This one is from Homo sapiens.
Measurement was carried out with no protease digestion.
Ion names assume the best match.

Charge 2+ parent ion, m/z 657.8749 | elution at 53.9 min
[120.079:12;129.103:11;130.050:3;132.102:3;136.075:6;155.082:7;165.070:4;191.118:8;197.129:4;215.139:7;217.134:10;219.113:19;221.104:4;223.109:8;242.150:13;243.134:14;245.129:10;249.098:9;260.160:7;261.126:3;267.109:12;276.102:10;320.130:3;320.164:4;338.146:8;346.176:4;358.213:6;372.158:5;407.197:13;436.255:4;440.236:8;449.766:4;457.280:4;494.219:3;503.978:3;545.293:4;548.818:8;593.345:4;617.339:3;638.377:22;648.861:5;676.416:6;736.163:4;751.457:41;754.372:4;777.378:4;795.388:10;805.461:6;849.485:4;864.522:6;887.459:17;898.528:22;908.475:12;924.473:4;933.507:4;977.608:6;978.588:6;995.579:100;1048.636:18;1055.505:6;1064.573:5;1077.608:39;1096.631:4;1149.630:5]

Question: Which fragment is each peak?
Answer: 440.236 [y3 +RHQ], 638.377 [y5 +VV], 751.457 [y6 +L], 898.528 [y7 +F], 449.766 [y7^2], 995.579 [y8 +P], 1096.631 [y9 +T], 548.818 [y9^2], 219.113 [b2 +FA], 320.164 [b3 +T], 130.050 [y1-NH3], 267.109 [y2-NH3], 191.118 [a2], 648.861 [precursor-H2O^2], 217.134 [internal PF-CO], 245.129 [internal PF], 346.176 [internal TPF], 358.213 [internal PFL], 457.280 [internal PFLV], 120.079 [imm(F)]

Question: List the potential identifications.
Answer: FATPFLVVRHQ (confident, 99%)
Probably co-isolated: SYKDSTLIM(+15.99)QL, 2+, precursor 657.83. Ions: 132.102 [y1], 260.160 [y2], 407.197 [y3], 795.388 [b7], 908.475 [b8], 1055.505 [b9], 1064.573 [y9]